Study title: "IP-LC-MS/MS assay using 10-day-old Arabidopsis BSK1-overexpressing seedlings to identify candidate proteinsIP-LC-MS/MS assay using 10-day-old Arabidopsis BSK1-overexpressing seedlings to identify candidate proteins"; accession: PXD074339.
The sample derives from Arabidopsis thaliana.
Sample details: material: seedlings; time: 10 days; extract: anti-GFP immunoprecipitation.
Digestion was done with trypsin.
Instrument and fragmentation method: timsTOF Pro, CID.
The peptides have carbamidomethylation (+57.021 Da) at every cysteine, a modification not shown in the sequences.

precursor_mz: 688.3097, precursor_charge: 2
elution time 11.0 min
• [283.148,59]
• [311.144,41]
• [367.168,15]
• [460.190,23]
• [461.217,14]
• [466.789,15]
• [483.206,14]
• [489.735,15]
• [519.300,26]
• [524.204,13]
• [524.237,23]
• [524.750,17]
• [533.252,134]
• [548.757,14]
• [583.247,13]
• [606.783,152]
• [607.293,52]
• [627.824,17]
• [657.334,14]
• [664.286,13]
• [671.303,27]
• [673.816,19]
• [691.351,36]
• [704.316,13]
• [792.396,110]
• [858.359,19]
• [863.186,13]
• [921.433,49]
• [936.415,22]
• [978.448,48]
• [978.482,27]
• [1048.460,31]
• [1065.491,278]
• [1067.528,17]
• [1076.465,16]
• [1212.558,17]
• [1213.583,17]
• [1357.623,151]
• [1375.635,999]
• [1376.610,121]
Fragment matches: y4+ 519.300, y6+ +GD 691.351, y7+ +T 792.396, y8+ +E 921.433, y8++ 461.217, y9+ +G 978.448, y9++ 489.735, y10+ +S 1065.491, y10++ 533.252, y11+ +F 1212.558, y11++ 606.783, b2+ +YF 311.144, y10-NH3+ 1048.460, y10-H2O++ 524.237, a2+ 283.148
Potential peptides:
* YFSGETGDRESK (confidence 90%)
Mass error: -0.2 ppm | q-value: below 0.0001 | Neutral mass: 1374.605 Da | Residues whose order the peaks leave open: G7-D8, R9-K12